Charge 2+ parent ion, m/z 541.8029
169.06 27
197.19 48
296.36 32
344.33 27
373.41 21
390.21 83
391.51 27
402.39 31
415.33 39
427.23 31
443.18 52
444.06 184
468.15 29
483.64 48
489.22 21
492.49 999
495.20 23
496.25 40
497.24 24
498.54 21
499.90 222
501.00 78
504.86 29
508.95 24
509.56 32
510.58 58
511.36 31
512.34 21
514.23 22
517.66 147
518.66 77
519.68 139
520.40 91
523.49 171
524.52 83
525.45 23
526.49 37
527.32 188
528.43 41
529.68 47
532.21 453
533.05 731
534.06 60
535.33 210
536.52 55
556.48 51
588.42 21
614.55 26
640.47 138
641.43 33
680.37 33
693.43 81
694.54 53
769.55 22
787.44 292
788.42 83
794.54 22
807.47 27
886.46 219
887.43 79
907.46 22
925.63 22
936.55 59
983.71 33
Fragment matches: [(390.21, "y(3) +NEK"), (527.32, "y(4) +H"), (640.47, "y(5) +I"), (787.44, "y(6) +F"), (886.46, "y(7) +V"), (444.06, "y(7)++"), (492.49, "y(8)++ +P"), (197.19, "b(2) +VP"), (296.36, "b(3) +V"), (556.48, "b(5) +FI"), (693.43, "b(6) +H"), (807.47, "b(7) +N"), (936.55, "b(8) +E"), (169.06, "a(2)"), (415.33, "a(4)"), (533.05, "prec-H2O++"), (641.43, "y(5) 13C"), (788.42, "y(6) 13C"), (887.43, "y(7) 13C")]
Putative peptide: VPVFIHNEK
Posterior probability: 0.99
Mods: none
Monoisotopic mass: 1081.5920 Da
Precursor mass error: -0.7 ppm
Explained intensity: 55%
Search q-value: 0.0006
Neutral mass: 1081.591 Da
Residues the ladder does not order: none

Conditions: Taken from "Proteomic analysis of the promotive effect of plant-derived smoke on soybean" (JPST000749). Sample details: organism: Glycine max (soybean). Digestion of the proteins employed trypsin. The mass spectrometer was LTQ Orbitrap. Fragment tolerance: 0.5 m/z.